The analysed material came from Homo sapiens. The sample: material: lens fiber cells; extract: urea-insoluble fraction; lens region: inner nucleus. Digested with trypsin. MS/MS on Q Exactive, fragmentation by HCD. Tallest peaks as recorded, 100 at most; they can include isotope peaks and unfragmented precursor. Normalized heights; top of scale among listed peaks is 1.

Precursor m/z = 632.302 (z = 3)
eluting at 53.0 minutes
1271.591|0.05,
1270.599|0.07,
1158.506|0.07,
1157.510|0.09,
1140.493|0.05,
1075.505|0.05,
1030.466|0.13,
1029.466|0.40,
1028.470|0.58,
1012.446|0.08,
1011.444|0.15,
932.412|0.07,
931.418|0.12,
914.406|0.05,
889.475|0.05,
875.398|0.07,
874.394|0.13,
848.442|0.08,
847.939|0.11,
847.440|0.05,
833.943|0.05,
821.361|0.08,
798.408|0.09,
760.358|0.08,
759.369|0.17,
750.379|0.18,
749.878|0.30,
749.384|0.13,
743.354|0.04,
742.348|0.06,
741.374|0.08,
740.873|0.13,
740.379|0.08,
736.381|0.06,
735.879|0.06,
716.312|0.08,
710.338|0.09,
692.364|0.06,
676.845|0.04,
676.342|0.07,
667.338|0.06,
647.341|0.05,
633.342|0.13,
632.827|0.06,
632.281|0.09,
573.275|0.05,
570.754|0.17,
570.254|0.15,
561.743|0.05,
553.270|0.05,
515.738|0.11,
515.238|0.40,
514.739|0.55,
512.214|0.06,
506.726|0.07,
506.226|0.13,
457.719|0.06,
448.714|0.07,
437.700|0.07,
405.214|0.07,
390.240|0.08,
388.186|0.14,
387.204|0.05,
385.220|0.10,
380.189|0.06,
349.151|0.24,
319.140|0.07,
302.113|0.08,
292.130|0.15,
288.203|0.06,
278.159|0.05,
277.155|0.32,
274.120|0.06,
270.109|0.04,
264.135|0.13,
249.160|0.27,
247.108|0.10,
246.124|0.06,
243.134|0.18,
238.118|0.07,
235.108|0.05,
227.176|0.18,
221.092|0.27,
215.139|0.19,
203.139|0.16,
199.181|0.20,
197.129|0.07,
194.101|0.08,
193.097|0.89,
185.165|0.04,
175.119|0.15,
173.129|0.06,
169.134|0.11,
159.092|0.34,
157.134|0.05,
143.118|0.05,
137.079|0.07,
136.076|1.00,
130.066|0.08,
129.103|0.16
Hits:
1. GYQYLLEPGDFRHWN 99%
Share of listed intensity explained: 68%
Backbone bonds with an ion: 10 of 14
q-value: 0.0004
Protein's organism: Homo sapiens
Precursor neutral mass: 1893.884 Da
Termini: one end was not made by the enzyme
Ions assigned: immonium Y = 136.076, a2 = 193.097, y8 = 1028.470, y8^2 = 514.739, y8^2 iso1 = 515.238, y8 iso1 = 1029.466, immonium W = 159.092, int. YL = 277.155, b2 = 221.092, int. YL-CO = 249.160, b3 = 349.151, int. LL-CO = 199.181, int. LE-CO = 215.139, int. LE = 243.134, int. LL = 227.176, y5 = 759.369, y9-H2O^2 iso1 = 570.754, int. YQ = 292.130, y8-NH3 = 1011.444, y9-H2O^2 = 570.254, y8-NH3^2 = 506.226, y8 iso2 = 1030.466, int. YQ-CO = 264.135, y6 = 874.394, y7 = 931.418, y8^2 iso2 = 515.738, y9 = 1157.510, int. PGDFRH = 710.338, y8-NH3 iso1 = 1012.446, a2 iso1 = 194.101, int. YLL = 390.240, y2-NH3 = 302.113, y6^2 = 437.700, int. QYL = 405.214, y8-NH3^2 iso1 = 506.726, immonium Y iso1 = 137.079, y10 = 1270.599, y9 iso1 = 1158.506, y6 iso1 = 875.398, y2 = 319.140, b4 = 512.214, y5-NH3 = 742.348, y5^2 = 380.189, int. YL iso1 = 278.159, int. PGDFR = 573.275, y9-NH3 = 1140.493, y5-NH3 iso1 = 743.354, int. PGD = 270.109